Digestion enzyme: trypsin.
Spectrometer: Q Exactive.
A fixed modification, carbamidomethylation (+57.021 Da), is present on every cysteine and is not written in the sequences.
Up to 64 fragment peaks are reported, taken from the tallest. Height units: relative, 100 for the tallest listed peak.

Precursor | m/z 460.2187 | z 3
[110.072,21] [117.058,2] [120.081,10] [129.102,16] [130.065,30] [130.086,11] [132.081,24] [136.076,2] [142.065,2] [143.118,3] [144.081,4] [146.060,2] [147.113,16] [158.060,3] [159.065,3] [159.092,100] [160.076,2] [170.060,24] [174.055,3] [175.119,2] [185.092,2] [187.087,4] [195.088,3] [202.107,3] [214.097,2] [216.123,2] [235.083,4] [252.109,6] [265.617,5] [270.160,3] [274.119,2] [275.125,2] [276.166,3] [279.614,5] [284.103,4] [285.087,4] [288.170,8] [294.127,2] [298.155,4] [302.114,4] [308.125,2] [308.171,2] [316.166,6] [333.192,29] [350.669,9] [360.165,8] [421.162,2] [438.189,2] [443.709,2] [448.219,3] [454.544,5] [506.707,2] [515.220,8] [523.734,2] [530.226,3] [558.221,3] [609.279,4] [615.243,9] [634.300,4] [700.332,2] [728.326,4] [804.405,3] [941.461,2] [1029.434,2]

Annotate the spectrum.
imm. W: 159.092
y2: 333.192
imm. H: 110.072
y1: 147.113
y1-H2O: 129.102
y1-NH3: 130.086
b5-NH3: 615.243
b8-NH3(2+): 515.220
y2-NH3: 316.166
internal NH: 252.109
prec-NH3(3+): 454.544
b4-NH3(2+): 279.614
b6-NH3: 728.326
internal WD: 302.114
y4: 634.300
b2-NH3: 284.103
internal HG: 195.088
b4-NH3: 558.221
y3: 448.219
y6: 804.405
internal HH: 275.125
b5-NH3(2+): 308.125
b8(2+): 523.734
b3-NH3: 421.162
b8-NH3: 1029.434
b3: 438.189
internal WD-CO: 274.119
y7: 941.461
internal HGL: 308.171

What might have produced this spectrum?
1. WNHHGLWDWK | secure

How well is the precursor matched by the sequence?
Expected m/z 460.2195; deviation -1.8 ppm.

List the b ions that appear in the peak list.
b3 and b8.

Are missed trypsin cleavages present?
No missed cleavages.